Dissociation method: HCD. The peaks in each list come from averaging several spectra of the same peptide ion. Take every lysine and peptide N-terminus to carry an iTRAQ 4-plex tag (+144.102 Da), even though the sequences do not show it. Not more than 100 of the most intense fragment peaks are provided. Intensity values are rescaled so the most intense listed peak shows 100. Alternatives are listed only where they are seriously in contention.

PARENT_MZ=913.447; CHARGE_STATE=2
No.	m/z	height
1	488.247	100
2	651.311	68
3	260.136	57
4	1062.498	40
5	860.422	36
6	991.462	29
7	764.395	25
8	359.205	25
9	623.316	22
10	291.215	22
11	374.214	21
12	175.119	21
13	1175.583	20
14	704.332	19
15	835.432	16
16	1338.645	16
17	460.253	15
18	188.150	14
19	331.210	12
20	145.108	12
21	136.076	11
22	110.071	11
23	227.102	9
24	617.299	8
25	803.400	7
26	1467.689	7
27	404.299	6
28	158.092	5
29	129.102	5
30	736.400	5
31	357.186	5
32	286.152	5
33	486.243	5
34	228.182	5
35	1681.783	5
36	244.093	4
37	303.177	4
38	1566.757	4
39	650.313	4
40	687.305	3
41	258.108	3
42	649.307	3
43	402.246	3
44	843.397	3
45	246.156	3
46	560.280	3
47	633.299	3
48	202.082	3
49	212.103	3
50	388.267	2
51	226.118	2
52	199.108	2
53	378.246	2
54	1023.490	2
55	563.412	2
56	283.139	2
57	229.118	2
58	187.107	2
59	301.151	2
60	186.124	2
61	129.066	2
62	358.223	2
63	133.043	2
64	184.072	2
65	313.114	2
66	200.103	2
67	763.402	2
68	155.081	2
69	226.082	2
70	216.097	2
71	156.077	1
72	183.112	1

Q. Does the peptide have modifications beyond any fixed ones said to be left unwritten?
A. Nope.

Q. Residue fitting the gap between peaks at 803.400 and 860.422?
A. The interval measures 57.022 and matches glycine (G), residue mass 57.021.

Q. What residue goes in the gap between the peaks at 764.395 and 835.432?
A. Observed difference: 71.037. Matching residue: alanine (A). Residue mass: 71.037.

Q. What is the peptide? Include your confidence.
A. DVEYLAMGVSGGEAGAR
Match confidence: 99%

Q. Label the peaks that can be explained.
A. 129.066: internal AG, 136.076: imm. Y, 145.108: cleaved tag, 158.092: y1-17, 175.119: y1, 184.072: internal SGG-18, 187.107: internal VS, 200.103: internal AGA, 202.082: internal SGG, 226.082: internal GGE-18, 229.118: internal VE, 244.093: internal GGE, 246.156: y2, 258.108: internal GEA, 260.136: b1, 286.152: y3-17, 301.151: internal GVSG, 303.177: y3, 331.210: a2, 357.186: y4-17, 359.205: b2, 374.214: y4, 460.253: a3, 488.247: b3, 560.280: y6, 617.299: y7, 623.316: a4, 633.299: b4-18, 651.311: b4, 687.305: y8-17, 704.332: y8, 736.400: a5, 764.395: b5, 803.400: y9, 835.432: b6, 843.397: y10-17, 860.422: y10, 991.462: y11, 1023.490: b8, 1062.498: y12, 1175.583: y13, 1338.645: y14, 1467.689: y15, 1566.757: y16

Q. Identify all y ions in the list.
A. y1, y2, y3, y4, y6, y7, y8, y9, y10, y11, y12, y13, y14, y15 and y16.

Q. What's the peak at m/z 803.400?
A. mz=803.400; ion=y9; description=the last 9 residues (VSGGEAGAR), charge 1+

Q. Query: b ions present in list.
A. b1, b2, b3, b4, b5, b6 and b8.